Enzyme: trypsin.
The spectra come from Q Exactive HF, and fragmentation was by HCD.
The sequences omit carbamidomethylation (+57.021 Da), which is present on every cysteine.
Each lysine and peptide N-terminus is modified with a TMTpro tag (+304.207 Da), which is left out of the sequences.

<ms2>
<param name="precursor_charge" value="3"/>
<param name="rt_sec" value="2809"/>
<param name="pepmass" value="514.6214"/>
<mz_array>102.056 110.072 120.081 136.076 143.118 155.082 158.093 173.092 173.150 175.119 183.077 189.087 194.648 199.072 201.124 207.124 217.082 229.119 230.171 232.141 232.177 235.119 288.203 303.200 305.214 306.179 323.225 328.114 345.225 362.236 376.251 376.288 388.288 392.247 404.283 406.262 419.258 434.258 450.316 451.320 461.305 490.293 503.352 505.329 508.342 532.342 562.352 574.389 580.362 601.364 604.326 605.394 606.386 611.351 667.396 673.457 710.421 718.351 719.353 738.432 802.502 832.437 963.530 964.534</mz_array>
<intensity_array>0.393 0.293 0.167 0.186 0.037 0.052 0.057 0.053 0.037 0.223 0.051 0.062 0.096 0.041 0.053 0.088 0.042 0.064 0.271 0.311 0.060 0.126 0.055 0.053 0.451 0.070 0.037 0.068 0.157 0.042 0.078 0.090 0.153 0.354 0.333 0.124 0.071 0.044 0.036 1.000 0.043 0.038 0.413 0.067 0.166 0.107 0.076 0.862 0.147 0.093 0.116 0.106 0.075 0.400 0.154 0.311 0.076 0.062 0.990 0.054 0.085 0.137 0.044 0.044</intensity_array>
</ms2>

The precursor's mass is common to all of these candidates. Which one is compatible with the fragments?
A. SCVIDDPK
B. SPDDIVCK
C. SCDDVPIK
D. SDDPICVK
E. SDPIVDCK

B (SPDDIVCK).

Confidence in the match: 99%
Annotation: 305.214: tag ion, 306.179: y2 2+, 328.114: internal PDD, 392.247: b1, 451.320: y1, 461.305: a2, 604.326: b3, 611.351: y2, 710.421: y3, 719.353: b4, 832.437: b5